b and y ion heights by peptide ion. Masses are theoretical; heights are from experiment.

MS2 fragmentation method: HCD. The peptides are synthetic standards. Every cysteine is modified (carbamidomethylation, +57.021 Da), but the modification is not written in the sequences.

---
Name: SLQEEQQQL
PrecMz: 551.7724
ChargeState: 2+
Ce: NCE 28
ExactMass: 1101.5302
mzs: [132.102,201.123,260.160,329.182,458.225,587.267,843.384]
intensities: [999,885,463,530,278,545,450]
label: ["y1","b2","y2","b3","b4","b5","b7"]

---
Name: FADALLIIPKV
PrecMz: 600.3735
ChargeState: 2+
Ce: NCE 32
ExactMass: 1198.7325
mzs: [219.113,246.181,334.140,343.234,405.177,456.318,518.261,569.402,631.345,682.486,744.429,795.570,866.607,981.634,1052.671]
intensities: [239,155,341,999,118,250,122,80,119,135,46,97,65,207,100]
label: ["b2","y2","b3","y3","b4","y4","b5","y5","b6","y6","b7","y7","y8","y9","y10"]

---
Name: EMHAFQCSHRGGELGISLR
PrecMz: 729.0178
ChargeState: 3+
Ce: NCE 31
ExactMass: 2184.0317
mzs: [175.119,261.090,398.149,469.186,529.309,545.341,597.839,616.255,641.355,658.425,721.370,744.313,764.314,785.399,849.367,858.934,894.452,901.510,962.982,1028.502]
intensities: [142,11,298,99,14,15,22,14,56,38,164,14,15,294,17,781,999,60,212,38]
label: ["y1","b2","b3","b4","y10^2","y5","y11^2","b5","y12^2","y6","y13^2","b6","b13^2","y14^2","b15^2","y15^2","y16^2","y9","y17^2","y18^2"]

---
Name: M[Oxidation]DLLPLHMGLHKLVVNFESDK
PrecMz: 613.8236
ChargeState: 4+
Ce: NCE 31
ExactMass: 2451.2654
mzs: [147.113,262.140,263.070,313.145,349.172,376.154,468.249,478.214,489.238,569.293,585.307,586.291,589.824,623.001,625.283,655.352,658.354,693.047,699.375,739.326,743.407,758.412,769.084,808.927,838.394,877.456,914.502,933.998,937.463,982.525,1050.547,1052.558,1178.642]
intensities: [504,50,394,58,500,458,44,270,68,83,343,141,414,122,335,961,205,300,222,637,343,81,68,387,999,337,82,72,959,359,747,135,170]
label: ["y1","y2","b2","y5^2","y3","b3","b12^3","y4","b4","b10^2","y15^3","b5","y10^2","y16^3","y5","y17^3","y11^2","y18^3","b6","y6","y13^2","b13^2","y20^3","y14^2","y7","y15^2","b16^2","y16^2","y8","y17^2","y9","b18^2","y10"]

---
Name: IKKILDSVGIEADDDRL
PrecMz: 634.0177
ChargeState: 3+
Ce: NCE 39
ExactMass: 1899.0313
mzs: [132.102,242.186,288.203,370.281,403.230,483.365,518.257,633.284,704.321,711.476,798.508,833.364,946.448,954.598,1003.469]
intensities: [162,118,398,52,999,67,497,300,561,54,53,587,50,188,248]
label: ["y1","b2","y2","b3","y3","b4","y4","y5","y6","b6","b7","y7","y8","b9","y9"]

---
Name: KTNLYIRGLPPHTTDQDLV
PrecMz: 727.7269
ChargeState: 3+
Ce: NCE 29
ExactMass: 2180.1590
mzs: [118.086,230.150,231.170,474.256,530.319,578.846,695.901,746.425,854.462,918.492,928.437,976.005,976.515,1027.039,1032.547,1059.631,1122.543]
intensities: [283,54,254,269,129,78,385,134,261,145,68,999,993,135,173,166,88]
label: ["y1","b2","y2","y4","b9^2","b10^2","b12^2","b13^2","b15^2","b16^2","y8","b17^2","y17^2","y18^2","b18^2","b9","y10"]

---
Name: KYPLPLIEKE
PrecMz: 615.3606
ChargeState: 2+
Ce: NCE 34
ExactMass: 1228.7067
mzs: [148.060,276.155,292.166,300.181,364.713,389.218,405.198,469.781,502.302,518.282,551.313,631.366,712.439,728.419,825.523,841.503,938.556,954.566,1082.661,1101.619]
intensities: [102,370,477,17,206,24,201,93,81,158,54,44,65,999,53,85,782,80,6,124]
label: ["y1","y2","b2","b5^2","y6^2","b3","y3","y8^2","b4","y4","y9^2","y5","b6","y6","b7","y7","y8","b8","b9","y9"]

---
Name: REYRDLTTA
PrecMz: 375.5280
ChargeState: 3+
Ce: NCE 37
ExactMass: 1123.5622
mzs: [191.103,286.151,303.161,360.675,417.217,449.214,467.741]
intensities: [69,162,92,999,46,56,23]
label: ["y2","b2","b4^2","b5^2","b6^2","b3","b7^2"]

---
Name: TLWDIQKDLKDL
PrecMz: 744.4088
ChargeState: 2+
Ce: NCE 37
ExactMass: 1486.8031
mzs: [132.102,215.139,247.129,488.308,516.245,603.335,731.430,859.488,972.572,1087.599,1273.679]
intensities: [276,999,297,209,540,235,410,244,274,551,280]
label: ["y1","b2","y2","y4","b4","y5","y6","y7","y8","y9","y10"]

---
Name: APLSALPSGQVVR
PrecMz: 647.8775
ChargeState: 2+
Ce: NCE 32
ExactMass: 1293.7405
mzs: [169.097,175.119,274.187,282.181,369.213,371.714,373.256,428.256,440.250,553.334,558.336,612.359,645.368,737.419,742.421,855.505,926.542,1013.574,1126.658,1223.711]
intensities: [163,30,8,59,122,22,6,5,84,52,15,23,27,2,999,233,157,304,134,4]
label: ["b2","y1","y2","b3","b4","y7^2","y3","y8^2","b5","b6","y5","y12^2","y6","b8","y7","y8","y9","y10","y11","y12"]

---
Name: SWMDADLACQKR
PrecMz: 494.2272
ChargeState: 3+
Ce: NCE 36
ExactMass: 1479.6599
mzs: [175.119,274.119,296.155,303.214,331.674,388.216,431.272,445.729,481.248,538.761,591.303,604.282,662.340,775.424,890.451,961.488,1076.515]
intensities: [289,483,34,82,113,212,117,143,182,178,562,126,999,469,344,279,230]
label: ["y1","b2","y4^2","y2","y5^2","y6^2","y3","y7^2","y8^2","y9^2","y4","y10^2","y5","y6","y7","y8","y9"]